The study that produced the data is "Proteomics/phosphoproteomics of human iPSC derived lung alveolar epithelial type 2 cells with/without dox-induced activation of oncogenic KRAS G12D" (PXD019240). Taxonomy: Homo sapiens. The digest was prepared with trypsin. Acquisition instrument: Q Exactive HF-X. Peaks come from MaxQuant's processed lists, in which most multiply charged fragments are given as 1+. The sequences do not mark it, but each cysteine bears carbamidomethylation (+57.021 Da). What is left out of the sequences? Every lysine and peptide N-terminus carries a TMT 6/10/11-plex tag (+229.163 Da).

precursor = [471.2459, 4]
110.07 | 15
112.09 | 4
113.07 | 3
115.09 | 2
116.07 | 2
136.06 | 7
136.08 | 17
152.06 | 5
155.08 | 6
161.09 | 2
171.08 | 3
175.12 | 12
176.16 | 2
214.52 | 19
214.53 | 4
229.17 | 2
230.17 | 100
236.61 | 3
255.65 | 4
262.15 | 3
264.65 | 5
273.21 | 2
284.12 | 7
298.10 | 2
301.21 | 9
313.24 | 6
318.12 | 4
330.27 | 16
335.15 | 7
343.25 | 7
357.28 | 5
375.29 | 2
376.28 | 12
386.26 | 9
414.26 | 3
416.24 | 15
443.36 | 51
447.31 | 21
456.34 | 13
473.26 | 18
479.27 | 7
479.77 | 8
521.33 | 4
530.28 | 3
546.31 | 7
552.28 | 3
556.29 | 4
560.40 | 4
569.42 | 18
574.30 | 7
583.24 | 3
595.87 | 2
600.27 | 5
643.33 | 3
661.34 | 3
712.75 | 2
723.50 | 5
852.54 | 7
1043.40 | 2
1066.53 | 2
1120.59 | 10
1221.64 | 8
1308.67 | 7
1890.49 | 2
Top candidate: ADGTSTYKQHCR
P(correct): 99%
Molecular formula: C73[13C]8H130N22[15N]2O25S
Calculated mass: 1880.9569 Da
Precursor error: -1.3 ppm
Intensity explained: 51%
Cleavages seen: 11 of 11
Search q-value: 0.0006
From protein: E3 ubiquitin-protein ligase TRAF7 (TRAF7, Q6Q0C0)
Species: Homo sapiens
Order not shown by the fragments: none
Fragment annotation: 175.12 is y1, 335.15 is y2, 236.61 is y3++, 600.27 is y4, 479.27 is y5++, 1120.59 is y6, 1221.64 is y7, 1308.67 is y8, 301.21 is b1, 416.24 is b2, 473.26 is b3, 574.30 is b4, 661.34 is b5, 318.12 is y2-NH3, 583.24 is y4-NH3, 552.28 is y6-NH3++, 556.29 is b4-H2O, 643.33 is b5-H2O, 273.21 is a1, 546.31 is a4, 110.07 is immonium H, 112.09 is immonium R-NH3, 136.08 is immonium Y, 230.17 is tag ion, 479.77 is y5++ M+1